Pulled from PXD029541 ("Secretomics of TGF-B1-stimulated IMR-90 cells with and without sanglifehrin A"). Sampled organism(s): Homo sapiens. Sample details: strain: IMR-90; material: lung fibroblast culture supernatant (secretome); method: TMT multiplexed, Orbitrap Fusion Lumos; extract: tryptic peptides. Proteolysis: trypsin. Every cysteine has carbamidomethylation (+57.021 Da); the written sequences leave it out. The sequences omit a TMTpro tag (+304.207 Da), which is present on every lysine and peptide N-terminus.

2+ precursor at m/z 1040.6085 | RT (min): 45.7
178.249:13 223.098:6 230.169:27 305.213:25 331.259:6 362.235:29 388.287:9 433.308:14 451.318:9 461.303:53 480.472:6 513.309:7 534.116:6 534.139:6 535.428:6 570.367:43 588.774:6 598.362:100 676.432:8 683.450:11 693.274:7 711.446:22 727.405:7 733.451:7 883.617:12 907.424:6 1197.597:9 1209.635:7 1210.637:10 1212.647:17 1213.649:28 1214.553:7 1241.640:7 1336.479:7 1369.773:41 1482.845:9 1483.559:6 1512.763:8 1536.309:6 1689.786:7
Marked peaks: 451.318 (y1 +K); 883.617 (y2 +K); 1369.773 (y6); 1482.845 (y7 +I); 362.235 (b1 +G); 461.303 (b2 +V); 598.362 (b3 +H); 711.446 (b4 +I); 1197.597 (b8); 433.308 (a2); 570.367 (a3); 683.450 (a4); 305.213 (intact tag)
Proposed peptides:
  GVHIPNCDKK, probability 99%
Modified residues: only the fixed ones; Calculated monoisotopic mass: 2079.2081 Da; Mass error: -2.7 ppm; Matched intensity: 61%; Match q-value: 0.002; Source protein: Insulin-like growth factor-binding protein 3 (IGFBP3, P17936); Organism: Homo sapiens; Neutral mass: 2079.202 Da; Order taken from the database: P5-D8